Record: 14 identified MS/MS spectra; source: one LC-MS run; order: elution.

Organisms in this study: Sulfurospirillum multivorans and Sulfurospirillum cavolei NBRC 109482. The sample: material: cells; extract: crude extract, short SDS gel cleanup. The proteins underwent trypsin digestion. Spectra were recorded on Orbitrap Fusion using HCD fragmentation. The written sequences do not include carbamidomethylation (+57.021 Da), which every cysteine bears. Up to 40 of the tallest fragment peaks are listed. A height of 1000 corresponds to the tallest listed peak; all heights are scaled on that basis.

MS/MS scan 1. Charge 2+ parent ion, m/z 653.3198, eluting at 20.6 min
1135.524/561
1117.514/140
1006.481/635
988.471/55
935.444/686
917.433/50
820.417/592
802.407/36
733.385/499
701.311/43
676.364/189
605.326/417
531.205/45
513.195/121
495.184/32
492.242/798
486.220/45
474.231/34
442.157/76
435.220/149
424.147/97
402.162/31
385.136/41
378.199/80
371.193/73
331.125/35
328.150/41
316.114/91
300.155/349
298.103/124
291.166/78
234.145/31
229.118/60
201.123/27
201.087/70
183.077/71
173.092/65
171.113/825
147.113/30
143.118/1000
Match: AVEADSGAIGGSGSK
Certainty: 99%
Chemical formula: C52H88N16O23
Precursor neutral mass: 1304.625 Da
Peak annotations: 143.12 is a2, 147.11 is y1, 171.11 is b2, 173.09 is EA-CO internal, 183.08 is EA-H2O internal, 201.09 is EA internal, 201.12 is VE-CO internal, 229.12 is VE internal, 234.15 is y2, 291.17 is y3, 298.10 is EAD-H2O internal, 300.16 is b3, 316.11 is EAD internal, 331.13 is ADSG internal, 371.19 is b4, 378.20 is y4, 435.22 is y5, 474.23 is y6-H2O, 486.22 is b5, 492.24 is y6, 605.33 is y7, 676.36 is y8, 701.31 is b8, 733.39 is y9, 802.41 is y10-H2O, 820.42 is y10, 917.43 is y11-H2O, 935.44 is y11, 988.47 is y12-H2O, 1006.48 is y12, 1117.51 is y13-H2O, 1135.52 is y13

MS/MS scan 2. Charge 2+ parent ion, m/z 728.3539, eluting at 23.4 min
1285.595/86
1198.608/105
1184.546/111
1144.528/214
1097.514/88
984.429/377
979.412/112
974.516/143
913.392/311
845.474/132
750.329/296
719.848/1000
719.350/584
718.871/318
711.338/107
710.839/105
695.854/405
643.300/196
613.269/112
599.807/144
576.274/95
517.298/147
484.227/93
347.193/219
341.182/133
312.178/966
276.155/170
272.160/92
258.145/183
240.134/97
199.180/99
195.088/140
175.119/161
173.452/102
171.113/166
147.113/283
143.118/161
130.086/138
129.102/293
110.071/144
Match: AVTSLAYHEGDHR
Certainty: 99%
Chemical formula: C62H94N20O21
Precursor neutral mass: 1454.693 Da
Peak annotations: 110.07 is imm(H), 143.12 is a2, 171.11 is b2, 175.12 is y1, 272.16 is b3, 312.18 is y2, 341.18 is b4-H2O, 484.23 is y4, 613.27 is y5, 643.30 is y11(2+), 719.35 is p-H2O(2+), 719.85 is p-H2O(2+) isotope, 750.33 is y6, 913.39 is y7, 984.43 is y8, 1097.51 is y9, 1144.53 is b11, 1184.55 is y10, 1285.60 is y11

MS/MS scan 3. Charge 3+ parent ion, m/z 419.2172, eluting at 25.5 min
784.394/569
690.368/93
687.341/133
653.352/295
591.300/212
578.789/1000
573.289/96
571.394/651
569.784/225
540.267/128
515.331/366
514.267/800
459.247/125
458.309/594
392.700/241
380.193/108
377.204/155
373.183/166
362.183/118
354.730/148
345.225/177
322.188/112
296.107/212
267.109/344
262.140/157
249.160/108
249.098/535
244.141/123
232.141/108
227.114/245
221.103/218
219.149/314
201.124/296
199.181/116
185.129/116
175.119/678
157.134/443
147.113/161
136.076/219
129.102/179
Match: VESRPPMHFR
Certainty: 99%
Chemical formula: C55H86N18O14S
Precursor neutral mass: 1254.630 Da
Peak annotations: 175.12 is y1, 201.12 is a2, 322.19 is y2, 373.18 is ESR internal, 392.70 is y6(2+), 459.25 is y3, 514.27 is y8(2+), 569.78 is y9-H2O(2+), 578.79 is y9(2+), 687.34 is y5, 784.39 is y6

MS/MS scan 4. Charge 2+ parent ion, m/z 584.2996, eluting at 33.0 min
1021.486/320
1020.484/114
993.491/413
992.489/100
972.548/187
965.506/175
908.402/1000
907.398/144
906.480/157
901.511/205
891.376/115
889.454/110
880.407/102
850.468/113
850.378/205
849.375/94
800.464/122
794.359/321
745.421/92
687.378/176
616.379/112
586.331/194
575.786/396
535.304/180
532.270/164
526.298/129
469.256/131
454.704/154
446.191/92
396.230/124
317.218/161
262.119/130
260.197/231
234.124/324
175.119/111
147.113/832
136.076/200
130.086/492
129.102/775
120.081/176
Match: NFDRFNNLK
Certainty: 99%
Chemical formula: C52H78N16O15
Precursor neutral mass: 1166.585 Da
Peak annotations: 120.08 is imm(F), 129.10 is y1-H2O, 130.09 is y1-NH3, 147.11 is y1, 234.12 is a2, 260.20 is y2, 262.12 is b2, 396.23 is y6(2+), 446.19 is b7-NH3(2+), 454.70 is b7(2+), 575.79 is p-NH3(2+), 794.36 is b6, 880.41 is a7, 889.45 is y7-NH3, 891.38 is b7-NH3, 906.48 is y7, 908.40 is b7, 993.49 is a8, 1021.49 is b8
Likely interfering peptide: VPATITPQSVR, 2+, precursor 584.84. Ions: 175.12 is y1, 586.33 is y5, 687.38 is y6, 800.46 is y7, 901.51 is y8, 972.55 is y9

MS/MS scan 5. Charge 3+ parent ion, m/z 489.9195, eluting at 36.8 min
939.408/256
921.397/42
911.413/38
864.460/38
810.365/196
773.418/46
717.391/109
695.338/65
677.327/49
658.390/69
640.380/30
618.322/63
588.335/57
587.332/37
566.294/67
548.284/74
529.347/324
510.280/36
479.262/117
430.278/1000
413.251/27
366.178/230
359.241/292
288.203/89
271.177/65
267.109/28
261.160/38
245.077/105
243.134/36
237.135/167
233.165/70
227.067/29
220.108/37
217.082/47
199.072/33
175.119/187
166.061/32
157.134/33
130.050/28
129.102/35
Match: VHELSEDEVAAIR
Certainty: 99%
Chemical formula: C62H102N18O23
Precursor neutral mass: 1466.737 Da
Peak annotations: 175.12 is y1, 199.07 is SE-H2O internal, 217.08 is SE internal, 227.07 is ED-H2O internal, 237.14 is b2, 243.13 is EL internal, 245.08 is ED internal, 267.11 is HE internal, 271.18 is y2-NH3, 288.20 is y2, 359.24 is y3, 366.18 is b3, 413.25 is y4-NH3, 430.28 is y4, 479.26 is b4, 529.35 is y5, 548.28 is b5-H2O, 566.29 is b5, 640.38 is y6-H2O, 658.39 is y6, 677.33 is b6-H2O, 695.34 is b6, 773.42 is y7, 810.37 is b7, 911.41 is a8, 921.40 is b8-H2O, 939.41 is b8

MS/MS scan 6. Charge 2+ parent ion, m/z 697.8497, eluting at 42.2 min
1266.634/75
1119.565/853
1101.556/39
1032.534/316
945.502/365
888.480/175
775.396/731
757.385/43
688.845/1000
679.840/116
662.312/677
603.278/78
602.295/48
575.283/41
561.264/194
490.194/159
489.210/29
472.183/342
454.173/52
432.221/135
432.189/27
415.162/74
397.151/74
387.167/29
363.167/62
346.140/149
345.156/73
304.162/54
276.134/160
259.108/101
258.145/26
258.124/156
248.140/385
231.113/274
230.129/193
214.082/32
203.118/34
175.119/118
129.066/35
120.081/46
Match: QFSSGLLTEQER
Certainty: 99%
Chemical formula: C59H95N17O22
Precursor neutral mass: 1393.685 Da
Peak annotations: 120.08 is imm(F), 175.12 is y1, 248.14 is a2, 258.12 is b2-H2O, 258.15 is SGL internal, 259.11 is b2-NH3, 276.13 is b2, 304.16 is y2, 345.16 is b3-H2O, 346.14 is b3-NH3, 363.17 is b3, 432.19 is b4-H2O, 432.22 is y3, 489.21 is b5-H2O, 490.19 is b5-NH3, 561.26 is y4, 602.30 is b6-H2O, 603.28 is b6-NH3, 662.31 is y5, 688.85 is p-H2O(2+), 757.39 is y6-H2O, 775.40 is y6, 888.48 is y7, 945.50 is y8, 1032.53 is y9, 1101.56 is y10-H2O, 1119.57 is y10, 1266.63 is y11

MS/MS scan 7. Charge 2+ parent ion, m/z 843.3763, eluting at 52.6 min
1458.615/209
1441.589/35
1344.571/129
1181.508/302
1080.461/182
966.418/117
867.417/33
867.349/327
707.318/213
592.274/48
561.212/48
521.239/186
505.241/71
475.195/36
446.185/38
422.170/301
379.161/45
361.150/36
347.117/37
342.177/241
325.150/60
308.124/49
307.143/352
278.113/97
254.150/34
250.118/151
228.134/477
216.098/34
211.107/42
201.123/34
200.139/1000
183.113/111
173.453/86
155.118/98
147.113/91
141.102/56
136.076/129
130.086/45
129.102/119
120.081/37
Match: NINYTNVCWVDCK
Certainty: 99%
Chemical formula: C72H108N20O23S2
Precursor neutral mass: 1684.738 Da
Peak annotations: 129.10 is y1-H2O, 130.09 is y1-NH3, 136.08 is imm(Y), 147.11 is y1, 200.14 is a2, 211.11 is b2-NH3, 216.10 is TN internal, 228.13 is b2, 250.12 is NY-CO internal, 278.11 is NY internal, 307.14 is y2, 325.15 is b3-NH3, 342.18 is b3, 347.12 is CW internal, 361.15 is NYT-H2O internal, 379.16 is NYT internal, 422.17 is y3, 446.19 is VCW internal, 475.20 is y7-NH3(2+), 505.24 is b4, 521.24 is y4, 561.21 is CWVD internal, 707.32 is y5, 867.35 is y6, 966.42 is y7, 1080.46 is y8, 1181.51 is y9, 1344.57 is y10, 1441.59 is y11-NH3, 1458.62 is y11

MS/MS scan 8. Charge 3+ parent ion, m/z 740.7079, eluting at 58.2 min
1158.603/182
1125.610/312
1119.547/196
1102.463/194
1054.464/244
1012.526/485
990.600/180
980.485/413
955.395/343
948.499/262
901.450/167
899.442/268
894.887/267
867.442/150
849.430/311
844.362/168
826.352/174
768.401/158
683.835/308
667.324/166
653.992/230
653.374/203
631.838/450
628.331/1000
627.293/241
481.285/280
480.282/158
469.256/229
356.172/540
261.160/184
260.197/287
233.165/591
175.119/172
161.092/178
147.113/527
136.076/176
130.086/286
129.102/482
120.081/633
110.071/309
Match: FIGTHECDAAQNFKEVLLK
Certainty: 90%
Chemical formula: C99H154N26O30S
Precursor neutral mass: 2219.102 Da
Peak annotations: 110.07 is imm(H), 120.08 is imm(F), 129.10 is y1-H2O, 130.09 is y1-NH3, 147.11 is y1, 233.17 is a2, 260.20 is y2, 261.16 is b2, 653.99 is y17(3+), 667.32 is b6-H2O, 768.40 is y13(2+), 901.45 is y15(2+), 980.49 is y17(2+), 990.60 is y8, 1102.46 is b10

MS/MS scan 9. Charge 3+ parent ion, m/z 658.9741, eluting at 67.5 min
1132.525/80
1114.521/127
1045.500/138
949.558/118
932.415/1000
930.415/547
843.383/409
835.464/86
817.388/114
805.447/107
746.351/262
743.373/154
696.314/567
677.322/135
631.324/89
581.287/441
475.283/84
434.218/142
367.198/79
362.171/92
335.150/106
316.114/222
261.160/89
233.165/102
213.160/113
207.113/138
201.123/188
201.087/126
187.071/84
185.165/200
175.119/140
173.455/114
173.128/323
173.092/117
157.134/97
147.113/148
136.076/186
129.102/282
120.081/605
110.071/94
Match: IRETMDADLSFDFVCR
Certainty: 99%
Chemical formula: C84H131N23O28S2
Precursor neutral mass: 1973.900 Da
Peak annotations: 120.08 is imm(F), 173.13 is LS-CO internal, 175.12 is y1, 187.07 is DA internal, 201.12 is LS internal, 335.15 is y2, 362.17 is DFV internal, 434.22 is y3, 581.29 is y4, 631.32 is b5, 696.31 is y5, 746.35 is b6, 817.39 is b7, 843.38 is y6, 930.42 is y7, 932.42 is b8, 1045.50 is b9, 1114.52 is b10-H2O, 1132.53 is b10

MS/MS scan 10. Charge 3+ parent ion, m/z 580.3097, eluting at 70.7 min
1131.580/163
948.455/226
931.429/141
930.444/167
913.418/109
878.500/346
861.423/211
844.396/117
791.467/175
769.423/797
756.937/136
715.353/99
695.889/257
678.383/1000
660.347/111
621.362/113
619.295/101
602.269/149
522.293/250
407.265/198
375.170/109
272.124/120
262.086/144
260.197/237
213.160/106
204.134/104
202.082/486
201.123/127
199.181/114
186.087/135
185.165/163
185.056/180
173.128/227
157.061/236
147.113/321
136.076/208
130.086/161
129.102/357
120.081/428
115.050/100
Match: SNFNRLESLGVDFLK
Certainty: 99%
Chemical formula: C78H123N21O24
Precursor neutral mass: 1737.907 Da
Peak annotations: 120.08 is imm(F), 129.10 is y1-H2O, 130.09 is y1-NH3, 147.11 is y1, 173.13 is SL-CO internal, 185.06 is b2-NH3, 201.12 is SL internal, 202.08 is b2, 204.13 is y3(2+), 260.20 is y2, 272.12 is GVD internal, 407.27 is y3, 522.29 is y4, 602.27 is b5-NH3, 619.30 is b5, 621.36 is y5, 678.38 is y6, 695.89 is y12(2+), 715.35 is b6-NH3, 769.42 is y13(2+), 791.47 is y7, 844.40 is b7-NH3, 861.42 is b7, 878.50 is y8, 930.44 is b8-H2O, 931.43 is b8-NH3, 948.46 is b8

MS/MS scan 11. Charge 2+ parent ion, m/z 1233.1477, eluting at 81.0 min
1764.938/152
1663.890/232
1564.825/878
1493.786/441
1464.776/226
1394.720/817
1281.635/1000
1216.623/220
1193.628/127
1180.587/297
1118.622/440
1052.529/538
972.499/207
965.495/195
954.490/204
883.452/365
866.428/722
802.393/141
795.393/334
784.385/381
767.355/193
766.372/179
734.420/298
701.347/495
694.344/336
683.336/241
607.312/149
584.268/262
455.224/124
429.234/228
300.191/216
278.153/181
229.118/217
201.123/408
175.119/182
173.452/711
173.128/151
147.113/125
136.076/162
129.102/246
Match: SLVESNATVAVITQSVATSSELMK
Certainty: 99%
Chemical formula: C104H181N27O39S
Precursor neutral mass: 2464.281 Da
Peak annotations: 129.10 is y1-H2O, 147.11 is y1, 173.13 is a2, 201.12 is b2, 229.12 is VE internal, 278.15 is y2, 300.19 is b3, 429.23 is b4, 607.31 is y5, 683.34 is b7-H2O, 694.34 is y6, 701.35 is b7, 784.39 is b8-H2O, 795.39 is y7, 802.39 is b8, 866.43 is y8, 883.45 is b9-H2O, 954.49 is b10-H2O, 965.50 is y9, 972.50 is b10, 1052.53 is y10, 1180.59 is y11, 1281.64 is y12, 1394.72 is y13, 1493.79 is y14, 1564.83 is y15, 1663.89 is y16, 1764.94 is y17

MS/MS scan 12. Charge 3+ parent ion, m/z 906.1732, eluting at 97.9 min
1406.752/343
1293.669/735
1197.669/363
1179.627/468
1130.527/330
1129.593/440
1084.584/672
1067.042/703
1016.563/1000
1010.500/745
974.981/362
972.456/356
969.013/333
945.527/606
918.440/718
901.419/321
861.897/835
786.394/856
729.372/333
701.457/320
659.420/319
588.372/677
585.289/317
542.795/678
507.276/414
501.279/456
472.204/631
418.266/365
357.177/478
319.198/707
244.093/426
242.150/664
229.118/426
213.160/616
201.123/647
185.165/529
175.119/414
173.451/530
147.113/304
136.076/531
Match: IVMNTLVNQALLLNYADEIGLVATK
Certainty: 99%
Chemical formula: C122H206N30O37S
Precursor neutral mass: 2715.498 Da
Peak annotations: 136.08 is imm(Y), 147.11 is y1, 185.17 is a2, 201.12 is y4-NH3(2+), 213.16 is b2, 319.20 is y3, 418.27 is y4, 588.37 is y6, 701.46 is y7, 945.53 is y9, 1016.56 is y10, 1084.58 is b10, 1179.63 is y11, 1197.67 is b11, 1293.67 is y12, 1406.75 is y13

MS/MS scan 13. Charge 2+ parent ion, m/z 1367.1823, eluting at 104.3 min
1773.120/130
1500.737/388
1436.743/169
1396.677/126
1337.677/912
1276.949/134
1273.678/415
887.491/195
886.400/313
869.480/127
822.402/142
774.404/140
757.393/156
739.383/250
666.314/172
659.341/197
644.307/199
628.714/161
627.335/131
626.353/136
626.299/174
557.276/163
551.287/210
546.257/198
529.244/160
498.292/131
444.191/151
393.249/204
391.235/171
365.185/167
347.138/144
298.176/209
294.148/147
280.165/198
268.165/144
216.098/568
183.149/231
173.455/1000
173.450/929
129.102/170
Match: SQMPISISEFLYPLLQGYDSVAM(+15.99)K
Certainty: 99%
Chemical formula: C124H193N27O38S2
Precursor neutral mass: 2732.350 Da
Peak annotations: 129.10 is y1-H2O, 216.10 is b2, 280.17 is PIS-H2O internal, 294.15 is y2, 298.18 is PIS internal, 347.14 is b3, 365.19 is y3, 444.19 is b4, 498.29 is PISIS internal, 551.29 is y5, 557.28 is b5, 626.30 is b6-H2O, 627.34 is PISISE internal, 644.31 is b6, 666.31 is y6, 739.38 is b7-H2O, 757.39 is b7, 822.40 is y8-CH4SO, 886.40 is y8, 1273.68 is y12-CH4SO, 1337.68 is y12, 1396.68 is b12, 1436.74 is y13-CH4SO, 1500.74 is y13

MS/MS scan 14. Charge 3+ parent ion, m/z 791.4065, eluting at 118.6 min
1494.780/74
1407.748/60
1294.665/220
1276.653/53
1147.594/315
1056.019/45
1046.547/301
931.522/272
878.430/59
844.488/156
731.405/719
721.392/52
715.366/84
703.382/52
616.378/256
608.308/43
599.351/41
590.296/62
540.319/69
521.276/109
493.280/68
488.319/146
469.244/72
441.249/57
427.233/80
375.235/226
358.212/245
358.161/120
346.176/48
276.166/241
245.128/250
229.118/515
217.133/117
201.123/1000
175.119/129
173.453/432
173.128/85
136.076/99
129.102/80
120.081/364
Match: DLEPFLYSLFTDSIDQIVTR
Certainty: 99%
Chemical formula: C109H166N24O35
Precursor neutral mass: 2371.198 Da
Peak annotations: 120.08 is imm(F), 136.08 is imm(Y), 175.12 is y1, 201.12 is a2, 217.13 is PF-CO internal, 229.12 is b2, 245.13 is PF internal, 276.17 is y2, 358.16 is b3, 358.21 is y3-NH3, 375.24 is y3, 488.32 is y4, 521.28 is PFLY internal, 599.35 is y5-NH3, 608.31 is PFLYS internal, 616.38 is y5, 715.37 is b6, 721.39 is PFLYSL internal, 731.41 is y6, 844.49 is y7, 878.43 is b7, 931.52 is y8, 1046.55 is y9, 1147.59 is y10, 1276.65 is y11-H2O, 1294.67 is y11, 1407.75 is y12, 1494.78 is y13